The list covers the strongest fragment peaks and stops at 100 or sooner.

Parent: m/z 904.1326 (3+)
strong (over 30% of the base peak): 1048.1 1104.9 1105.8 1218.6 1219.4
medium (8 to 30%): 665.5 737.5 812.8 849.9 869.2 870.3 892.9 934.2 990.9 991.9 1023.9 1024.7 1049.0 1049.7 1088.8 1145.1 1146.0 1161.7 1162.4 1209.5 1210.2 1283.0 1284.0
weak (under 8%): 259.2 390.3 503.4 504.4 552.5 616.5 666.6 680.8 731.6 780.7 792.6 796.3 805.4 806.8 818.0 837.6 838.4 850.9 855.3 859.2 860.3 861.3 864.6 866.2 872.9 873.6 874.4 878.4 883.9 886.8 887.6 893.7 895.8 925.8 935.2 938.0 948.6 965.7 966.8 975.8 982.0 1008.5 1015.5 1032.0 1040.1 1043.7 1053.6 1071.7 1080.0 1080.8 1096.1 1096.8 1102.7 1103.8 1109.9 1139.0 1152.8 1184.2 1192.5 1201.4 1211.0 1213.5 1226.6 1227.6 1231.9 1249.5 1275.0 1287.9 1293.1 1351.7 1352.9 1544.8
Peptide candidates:
1. FQNIIDIEHQLKEHQGDLEYLK, 99%
Modified residues: none
Calculated mass: 2709.3762 Da
Mass error: -0.1 ppm
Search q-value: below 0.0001
Protein match: Carbamoyl phosphate synthase large chain (carB, A6QGA4)
Residues: 462-483
Observed mass: 2709.376 Da
Order not shown by the fragments: F1-Q2, H9-L11, K12-E13, G16-D17, L18-L21
Explained peaks: {"1104.9": "y18++", "1218.6": "y20++", "1048.1": "y17++", "869.2": "y14++", "990.9": "y16++", "812.8": "y20+++", "1209.5": "y20-H2O++ or y20-NH3++", "1023.9": "b17++", "665.5": "y5+", "1283.0": "b21++", "934.2": "y15++", "390.3": "b3+", "837.6": "y7+", "1102.7": "y9+", "873.6": "b14++", "503.4": "b4+", "666.6": "y5+ isotope", "1103.8": "y9+ isotope", "1351.7": "b11+", "1352.9": "b11+ isotope"}

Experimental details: Source species: Staphylococcus aureus subsp. aureus str. Newman. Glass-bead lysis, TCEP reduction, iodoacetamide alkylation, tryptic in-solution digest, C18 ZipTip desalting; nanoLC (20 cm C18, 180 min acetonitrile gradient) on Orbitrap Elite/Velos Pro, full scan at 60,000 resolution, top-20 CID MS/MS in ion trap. The sample: strain: Newman; material: cells; medium: chemically defined medium without methionine; treatment: methionine addition after methionine deprivation; dose: 10 mM methionine; time: 240 min after methionine addition; method: Orbitrap Elite, label-free. Digested with trypsin. The data were collected using CID fragmentation. Low-resolution MS/MS; allow 0.5 m/z on fragment masses.